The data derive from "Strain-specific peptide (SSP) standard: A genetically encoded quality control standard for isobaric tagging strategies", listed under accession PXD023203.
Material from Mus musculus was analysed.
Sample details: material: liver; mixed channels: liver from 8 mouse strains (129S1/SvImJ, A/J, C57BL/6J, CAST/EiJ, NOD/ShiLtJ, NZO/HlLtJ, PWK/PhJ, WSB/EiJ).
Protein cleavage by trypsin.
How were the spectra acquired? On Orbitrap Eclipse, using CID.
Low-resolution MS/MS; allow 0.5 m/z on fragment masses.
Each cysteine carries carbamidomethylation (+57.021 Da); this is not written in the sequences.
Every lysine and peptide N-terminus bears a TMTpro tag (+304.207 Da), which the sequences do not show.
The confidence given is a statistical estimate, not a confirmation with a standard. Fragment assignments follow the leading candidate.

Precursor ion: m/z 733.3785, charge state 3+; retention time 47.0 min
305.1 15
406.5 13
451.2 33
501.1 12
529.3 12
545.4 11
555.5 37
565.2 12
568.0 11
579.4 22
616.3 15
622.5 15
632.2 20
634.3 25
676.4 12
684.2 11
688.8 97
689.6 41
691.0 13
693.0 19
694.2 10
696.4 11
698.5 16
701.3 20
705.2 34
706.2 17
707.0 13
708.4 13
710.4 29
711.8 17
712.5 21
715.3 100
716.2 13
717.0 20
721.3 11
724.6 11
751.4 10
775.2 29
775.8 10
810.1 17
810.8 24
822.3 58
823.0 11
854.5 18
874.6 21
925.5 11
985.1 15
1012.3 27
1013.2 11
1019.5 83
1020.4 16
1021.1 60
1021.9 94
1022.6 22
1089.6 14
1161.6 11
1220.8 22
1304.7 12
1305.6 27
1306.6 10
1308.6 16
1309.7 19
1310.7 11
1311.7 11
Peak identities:
- y1, 451.2
- b8^2+, 545.4
- y8^2+, 555.5
- y2, 579.4
- y11^2+, 688.8
- b5, 822.3
- y14^2+, 854.5
- b15^2+, 874.6
- y7, 1012.3
- y7 13C, 1013.2
- b8, 1089.6
- y10, 1305.6
- y10 13C, 1306.6
Putative peptide: ADTDDAPVPAPAGDQK with a sodium ion in place of a proton (+21.982 Da); the site is not settled
Posterior probability: 0.90